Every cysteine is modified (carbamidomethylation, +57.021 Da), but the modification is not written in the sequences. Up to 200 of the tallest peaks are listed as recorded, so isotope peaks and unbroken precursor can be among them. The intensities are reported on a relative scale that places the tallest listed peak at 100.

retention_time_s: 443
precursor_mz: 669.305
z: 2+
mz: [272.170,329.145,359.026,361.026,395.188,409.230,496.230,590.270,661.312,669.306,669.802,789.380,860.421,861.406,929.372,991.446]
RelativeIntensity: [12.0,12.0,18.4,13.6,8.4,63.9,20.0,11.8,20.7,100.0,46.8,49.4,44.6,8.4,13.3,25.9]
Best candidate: ASSTMAGAHDHPR
Conf.: very high
Modified residues: none | Chemical formula: C53H84N20O19S | Matched intensity: 91% | Cleavages seen: 7 of 12 | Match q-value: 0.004 | Protein: Cytochrome c oxidase subunit 1 (ctaD, A0ABX6EF93) | Residues: 2-14 | Order not shown by the fragments: A1-S2, S3-T4, G7-A8, H9-D10, P12-R13
Peak identities:
272.170	y2
409.230	y3
661.312	y5
789.380	y7
395.188	y7++
860.421	y8
991.446	y9
496.230	y9++
590.270	y11++
929.372	b10
329.145	b4-H2O
669.306	precursor++
669.802	precursor++ isotope

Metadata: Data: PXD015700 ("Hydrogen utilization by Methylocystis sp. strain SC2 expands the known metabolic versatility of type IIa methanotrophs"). Sampled organism(s): Methylocystis hydrogenophila. Conditions of this sample: strain: SC2; material: cells. Digestion: trypsin. Instrument: Q Exactive.